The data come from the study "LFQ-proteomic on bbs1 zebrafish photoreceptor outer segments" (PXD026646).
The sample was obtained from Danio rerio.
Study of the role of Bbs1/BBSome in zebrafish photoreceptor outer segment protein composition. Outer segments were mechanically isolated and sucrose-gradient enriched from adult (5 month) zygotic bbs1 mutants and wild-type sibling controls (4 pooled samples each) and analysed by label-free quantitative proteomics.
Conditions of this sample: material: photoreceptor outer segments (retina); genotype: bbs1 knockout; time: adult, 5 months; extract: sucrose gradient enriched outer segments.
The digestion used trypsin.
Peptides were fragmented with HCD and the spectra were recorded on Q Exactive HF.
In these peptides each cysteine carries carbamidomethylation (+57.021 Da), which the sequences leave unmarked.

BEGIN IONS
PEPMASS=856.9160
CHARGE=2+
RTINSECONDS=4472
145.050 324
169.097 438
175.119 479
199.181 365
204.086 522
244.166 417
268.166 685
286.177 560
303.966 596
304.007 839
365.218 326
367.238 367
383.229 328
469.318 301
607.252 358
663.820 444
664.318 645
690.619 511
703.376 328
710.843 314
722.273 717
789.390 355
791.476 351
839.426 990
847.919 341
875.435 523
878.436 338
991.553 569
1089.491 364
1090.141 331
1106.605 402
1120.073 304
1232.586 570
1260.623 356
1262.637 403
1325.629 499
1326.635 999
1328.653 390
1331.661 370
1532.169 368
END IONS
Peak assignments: 722.27: b6, 991.55: y9, 175.12: y1, 607.25: b5, 791.48: y7, 847.92: precursor-H2O(2+)
What it could be:
1. YGRDDDAEVLGISFR (prob. 90%)
PTMs: none
Calculated mass: 1711.8166 Da
Precursor mass error: +0.5 ppm
Explained intensity: 15%
Bonds covered: 4 of 14
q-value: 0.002
Neutral mass: 1711.817 Da
Order not fixed by the main ion series: Y1-D5, A7-E8, V9-F14